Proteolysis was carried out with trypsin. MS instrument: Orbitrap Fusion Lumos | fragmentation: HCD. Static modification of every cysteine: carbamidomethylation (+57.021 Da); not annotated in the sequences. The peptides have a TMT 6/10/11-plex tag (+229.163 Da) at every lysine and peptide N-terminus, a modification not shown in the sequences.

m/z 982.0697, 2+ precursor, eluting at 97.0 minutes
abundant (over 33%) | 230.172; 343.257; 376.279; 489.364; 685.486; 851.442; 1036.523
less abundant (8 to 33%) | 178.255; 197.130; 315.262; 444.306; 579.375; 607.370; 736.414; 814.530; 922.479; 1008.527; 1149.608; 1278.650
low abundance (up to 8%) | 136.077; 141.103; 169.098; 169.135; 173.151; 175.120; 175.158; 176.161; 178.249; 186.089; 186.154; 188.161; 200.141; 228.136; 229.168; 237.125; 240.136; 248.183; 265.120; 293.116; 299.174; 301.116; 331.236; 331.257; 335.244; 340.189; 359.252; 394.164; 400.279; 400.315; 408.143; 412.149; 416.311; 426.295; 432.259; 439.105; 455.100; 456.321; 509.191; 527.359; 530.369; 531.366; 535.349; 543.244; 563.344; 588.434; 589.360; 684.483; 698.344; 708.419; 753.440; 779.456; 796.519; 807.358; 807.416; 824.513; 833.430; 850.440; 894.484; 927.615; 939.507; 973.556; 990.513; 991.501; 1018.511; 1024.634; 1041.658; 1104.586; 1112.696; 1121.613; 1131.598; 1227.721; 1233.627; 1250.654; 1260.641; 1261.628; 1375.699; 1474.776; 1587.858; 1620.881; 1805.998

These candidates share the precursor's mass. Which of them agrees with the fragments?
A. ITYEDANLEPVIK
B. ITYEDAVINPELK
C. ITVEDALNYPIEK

Candidate A.

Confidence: 0.99
Marked peaks: 136.077 (Y immonium), 169.135 (int. PV-CO), 186.089 (int. AN), 197.130 (int. PV), 200.141 (int. NL-CO), 228.136 (int. NL), 230.172 (tag ion), 237.125 (int. TY-CO), 265.120 (int. TY), 293.116 (int. YE), 299.174 (int. ANL), 301.116 (int. DAN), 315.262 (a1), 340.189 (int. LEP), 343.257 (b1), 359.252 (y1-NH3), 376.279 (y1), 394.164 (int. TYE), 408.143 (int. YED), 416.311 (a2), 426.295 (b2-H2O), 444.306 (b2), 489.364 (y2), 509.191 (int. TYED), 579.375 (a3), 588.434 (y3), 589.360 (b3-H2O), 607.370 (b3), 685.486 (y4), 708.419 (a4), 736.414 (b4), 796.519 (y5-H2O), 814.530 (y5), 833.430 (b5-H2O), 851.442 (b5), 894.484 (a6), 922.479 (b6), 927.615 (y6), 973.556 (precursor-NH3++), 1008.527 (a7), 1018.511 (b7-H2O), 1024.634 (y7-NH3), 1036.523 (b7), 1041.658 (y7), 1112.696 (y8), 1121.613 (a8), 1131.598 (b8-H2O), 1149.608 (b8), 1227.721 (y9), 1250.654 (a9), 1260.641 (b9-H2O), 1261.628 (b9-NH3), 1278.650 (b9), 1375.699 (b10), 1474.776 (b11), 1587.858 (b12), 1620.881 (y12)